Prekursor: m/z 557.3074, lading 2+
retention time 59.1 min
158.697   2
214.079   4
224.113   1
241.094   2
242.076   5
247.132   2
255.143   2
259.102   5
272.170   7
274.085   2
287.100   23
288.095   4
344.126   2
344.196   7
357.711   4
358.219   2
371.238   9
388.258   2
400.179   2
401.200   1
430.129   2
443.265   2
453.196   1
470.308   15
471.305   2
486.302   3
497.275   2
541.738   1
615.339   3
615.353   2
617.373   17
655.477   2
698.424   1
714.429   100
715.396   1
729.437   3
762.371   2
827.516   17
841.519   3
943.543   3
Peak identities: 615.353 y(4), 714.429 y(5) +V, 357.711 y(5)^2+, 827.516 y(6) +I, 287.100 b(3) +NGD, 400.179 b(4) +I, 259.102 a(3)
Top candidate: NGDIVRFHR
Match confidence: 0.30

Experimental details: The sample derives from Homo sapiens. Sample details: strain: FreeStyle 293-F; material: cells; treatment: glucagon (1-29); dose: 1 µM; time: 10 min. The digest was prepared with trypsin.